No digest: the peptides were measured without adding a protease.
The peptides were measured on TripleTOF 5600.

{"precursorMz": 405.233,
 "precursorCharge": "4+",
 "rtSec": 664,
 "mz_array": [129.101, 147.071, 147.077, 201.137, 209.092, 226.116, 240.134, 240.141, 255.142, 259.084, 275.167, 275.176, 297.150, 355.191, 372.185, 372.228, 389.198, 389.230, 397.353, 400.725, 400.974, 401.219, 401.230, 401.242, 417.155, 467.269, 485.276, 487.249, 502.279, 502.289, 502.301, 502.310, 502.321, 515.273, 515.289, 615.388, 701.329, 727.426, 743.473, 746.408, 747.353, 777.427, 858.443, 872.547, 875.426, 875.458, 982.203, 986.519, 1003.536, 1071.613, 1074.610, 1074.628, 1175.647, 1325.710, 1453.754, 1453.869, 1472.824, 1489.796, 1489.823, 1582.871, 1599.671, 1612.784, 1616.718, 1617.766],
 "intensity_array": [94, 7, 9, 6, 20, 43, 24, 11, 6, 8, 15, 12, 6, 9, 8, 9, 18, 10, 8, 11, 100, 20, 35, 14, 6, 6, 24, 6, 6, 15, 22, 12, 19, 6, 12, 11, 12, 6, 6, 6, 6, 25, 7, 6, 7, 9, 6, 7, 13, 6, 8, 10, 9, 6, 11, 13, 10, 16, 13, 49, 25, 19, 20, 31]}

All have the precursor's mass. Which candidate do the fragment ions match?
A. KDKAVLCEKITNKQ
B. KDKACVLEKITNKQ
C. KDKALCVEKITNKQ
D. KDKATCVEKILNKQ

KDKATCVEKILNKQ (D). Compare the matched b and y ions: 5 for A, 5 for B, 5 for C and 14 for D.

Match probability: 0.99
Fragment ions: 147.077 y1, 275.167 y2, 389.230 y3, 502.301 y4, 615.388 y5, 743.473 y6, 872.547 y7, 1074.610 y9, 1175.647 y10, 1489.796 y13, 372.228 b3, 746.408 b7, 875.426 b8, 1003.536 b9, 502.279 b9²⁺, 372.185 y3-NH3, 485.276 y4-NH3, 1472.824 y13-NH3, 226.116 b2-H2O, 355.191 b3-NH3, 858.443 b8-NH3, 986.519 b9-NH3, 1325.710 b12-H2O, 1453.869 b13-H2O, 727.426 b13-H2O²⁺, 400.725 prec-H2O⁴⁺, 400.974 prec-NH3⁴⁺, 401.219 prec-NH3⁴⁺ 13C, 401.230 prec-NH3⁴⁺ 13C